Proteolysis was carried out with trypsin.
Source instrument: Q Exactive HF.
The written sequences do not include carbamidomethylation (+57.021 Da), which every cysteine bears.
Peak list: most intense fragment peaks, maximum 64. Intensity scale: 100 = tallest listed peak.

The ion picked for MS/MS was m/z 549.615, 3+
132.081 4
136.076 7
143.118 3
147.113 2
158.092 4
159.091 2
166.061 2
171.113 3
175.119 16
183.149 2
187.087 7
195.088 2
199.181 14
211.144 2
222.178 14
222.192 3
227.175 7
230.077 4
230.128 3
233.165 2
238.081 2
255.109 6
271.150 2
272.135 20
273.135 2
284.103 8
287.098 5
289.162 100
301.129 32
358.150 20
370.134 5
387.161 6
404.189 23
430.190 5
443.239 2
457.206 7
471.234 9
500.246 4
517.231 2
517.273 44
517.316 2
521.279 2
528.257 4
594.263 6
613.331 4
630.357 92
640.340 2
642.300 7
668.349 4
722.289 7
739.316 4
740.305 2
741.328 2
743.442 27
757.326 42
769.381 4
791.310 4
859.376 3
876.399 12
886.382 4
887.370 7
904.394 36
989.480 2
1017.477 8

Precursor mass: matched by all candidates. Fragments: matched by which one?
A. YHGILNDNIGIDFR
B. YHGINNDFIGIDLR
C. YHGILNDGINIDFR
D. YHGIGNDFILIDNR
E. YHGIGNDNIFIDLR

Candidate D: YHGIGNDFILIDNR. The matched b and y ions number 4 for A, 4 for B, 4 for C, 14 for D and 7 for E.

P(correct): 99%
Fragment annotation: 136.076 is immonium Y; 143.118 is internal GI-CO; 158.092 is y1-NH3; 171.113 is internal GI; 175.119 is y1; 195.088 is internal HG; 199.181 is internal IL-CO; 227.175 is internal IL; 230.077 is internal ND; 271.150 is y2-H2O; 272.135 is y2-NH3; 273.135 is a2; 287.098 is internal GND; 289.162 is y2; 301.129 is b2; 358.150 is b3; 387.161 is y3-NH3; 404.189 is y3; 443.239 is a4; 471.234 is b4; 500.246 is y4-NH3; 517.273 is y4; 528.257 is b5; 613.331 is y5-NH3; 630.357 is y5; 642.300 is b6; 739.316 is b7-H2O; 740.305 is b7-NH3; 743.442 is y6; 757.326 is b7; 876.399 is a8; 886.382 is b8-H2O; 887.370 is b8-NH3; 904.394 is b8; 989.480 is a9; 1017.477 is b9